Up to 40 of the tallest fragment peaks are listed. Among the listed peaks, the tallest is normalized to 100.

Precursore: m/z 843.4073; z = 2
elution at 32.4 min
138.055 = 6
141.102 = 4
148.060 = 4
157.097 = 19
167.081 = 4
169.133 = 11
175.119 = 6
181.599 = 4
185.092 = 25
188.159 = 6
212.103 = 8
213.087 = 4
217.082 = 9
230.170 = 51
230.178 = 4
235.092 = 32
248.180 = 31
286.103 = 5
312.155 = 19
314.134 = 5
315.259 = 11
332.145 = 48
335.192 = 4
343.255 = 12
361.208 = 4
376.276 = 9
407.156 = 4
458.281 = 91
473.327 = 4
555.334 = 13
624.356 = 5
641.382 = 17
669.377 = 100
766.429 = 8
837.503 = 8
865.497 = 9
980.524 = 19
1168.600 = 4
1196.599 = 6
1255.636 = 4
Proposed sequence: [+229.1629]-IDPNPVDSESAPSE
Conf.: 0.99
Next best: none in contention
Calculated mass: 1684.7995 Da
Share of listed intensity explained: 83%
Bonds covered: 11 of 13
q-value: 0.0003
Residues whose order the peaks leave open: S8-E9, S10-A11
Peaks accounted for: b4 (669.377) | b2 (458.281) | intact tag (230.170) | y3 (332.145) | y2 (235.092) | int. PS (185.092) | b7 (980.524) | int. PVD (312.155) | int. PS-28 (157.097) | a4 (641.382) | b3 (555.334) | b1 (343.255) | a1 (315.259) | b6 (865.497) | y2-18 (217.082) | b5 (766.429) | int. PN (212.103) | a6 (837.503) | b9 (1196.599) | y3-18 (314.134) | y1 (148.060) | int. PS-18 (167.081) | int. DP (213.087) | a9 (1168.600)

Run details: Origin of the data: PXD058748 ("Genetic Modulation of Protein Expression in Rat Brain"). The sample originates from Rattus norvegicus. Sample conditions: material: whole brain. The enzyme used for digestion was trypsin. Data were collected with HCD fragmentation on Orbitrap Fusion.